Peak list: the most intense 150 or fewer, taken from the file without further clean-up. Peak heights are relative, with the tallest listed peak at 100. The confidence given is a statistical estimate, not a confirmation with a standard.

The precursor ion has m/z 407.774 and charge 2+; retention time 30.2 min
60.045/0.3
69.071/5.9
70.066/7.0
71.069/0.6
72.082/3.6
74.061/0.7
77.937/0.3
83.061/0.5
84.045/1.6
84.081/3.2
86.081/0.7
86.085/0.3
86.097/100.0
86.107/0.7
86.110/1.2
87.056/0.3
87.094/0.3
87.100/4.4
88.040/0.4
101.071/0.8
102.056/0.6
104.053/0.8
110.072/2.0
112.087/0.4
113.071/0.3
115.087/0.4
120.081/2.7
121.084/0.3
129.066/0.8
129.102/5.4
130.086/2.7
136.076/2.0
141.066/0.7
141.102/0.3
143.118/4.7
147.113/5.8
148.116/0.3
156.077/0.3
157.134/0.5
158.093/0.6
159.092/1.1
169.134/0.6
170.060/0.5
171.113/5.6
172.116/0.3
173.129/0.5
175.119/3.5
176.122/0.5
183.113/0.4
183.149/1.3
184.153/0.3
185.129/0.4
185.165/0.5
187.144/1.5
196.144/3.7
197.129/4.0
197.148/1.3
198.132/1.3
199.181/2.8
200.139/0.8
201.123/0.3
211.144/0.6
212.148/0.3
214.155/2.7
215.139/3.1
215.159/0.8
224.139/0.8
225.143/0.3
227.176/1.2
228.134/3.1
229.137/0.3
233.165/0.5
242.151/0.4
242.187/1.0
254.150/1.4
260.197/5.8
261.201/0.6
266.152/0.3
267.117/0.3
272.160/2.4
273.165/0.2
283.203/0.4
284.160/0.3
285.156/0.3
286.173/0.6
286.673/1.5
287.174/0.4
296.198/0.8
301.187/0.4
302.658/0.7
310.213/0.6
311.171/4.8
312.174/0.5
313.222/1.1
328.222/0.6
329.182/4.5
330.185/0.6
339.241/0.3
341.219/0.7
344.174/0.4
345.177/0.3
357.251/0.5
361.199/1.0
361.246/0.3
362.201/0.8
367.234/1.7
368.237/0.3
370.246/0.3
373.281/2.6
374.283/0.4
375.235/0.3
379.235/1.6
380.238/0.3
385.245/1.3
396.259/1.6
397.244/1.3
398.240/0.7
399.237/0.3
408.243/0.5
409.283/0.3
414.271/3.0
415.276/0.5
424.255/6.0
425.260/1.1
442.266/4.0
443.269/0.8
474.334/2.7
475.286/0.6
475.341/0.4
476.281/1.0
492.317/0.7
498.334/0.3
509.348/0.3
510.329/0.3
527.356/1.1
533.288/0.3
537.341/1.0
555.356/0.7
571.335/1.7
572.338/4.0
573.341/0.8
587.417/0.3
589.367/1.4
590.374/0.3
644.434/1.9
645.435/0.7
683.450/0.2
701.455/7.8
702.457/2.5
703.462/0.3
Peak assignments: Imm-T at 74.061, Imm-K-NH3 at 84.081, Imm-L/I at 86.097, y1-H2O at 129.102, y1-NH3 at 130.086, a2 at 143.118, y1 at 147.113, y1 13C at 148.116, b2 at 171.113, b2 13C at 172.116, IT-CO internal at 187.144, IT-H2O internal at 197.129, IT-H2O internal 13C at 198.132, LL-CO internal at 199.181, a3 at 200.139, IT internal at 215.139, LL internal at 227.176, b3 at 228.134, b3 13C at 229.137, y2-H2O at 242.187, GIT-H2O internal at 254.150, y2 at 260.197, y2 13C at 261.201, GIT internal at 272.160, GIT internal 13C at 273.165, ITL-H2O internal at 310.213, a4 at 313.222, ITL internal at 328.222, GGIT internal at 329.182, GGIT internal 13C at 330.185, b4 at 341.219, y3 at 373.281, y3 13C at 374.283, GITL internal at 385.245, a5 at 414.271, a5 13C at 415.276, b5-H2O at 424.255, b5-H2O 13C at 425.260, b5 at 442.266, b5 13C at 443.269, b6-H2O at 537.341, y5 at 587.417, y6 at 644.434, y6 13C at 645.435, y7-H2O at 683.450, y7 at 701.455, y7 13C at 702.457, y7 13C2 at 703.462
Proposed peptide: IGGITLLK
Confidence: 99%
Molecular formula: C38H71N9O10; Theoretical neutral mass: 813.5324 Da; Intensity explained: 66%; Bond coverage: 7 of 7; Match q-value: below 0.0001; Taxon: Echinococcus multilocularis; Observed mass: 813.533 Da

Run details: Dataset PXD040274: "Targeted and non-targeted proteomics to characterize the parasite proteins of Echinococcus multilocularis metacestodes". In terms of species, the sample is from Echinococcus multilocularis. The proteins underwent trypsin digestion. Fragment ions were generated by HCD.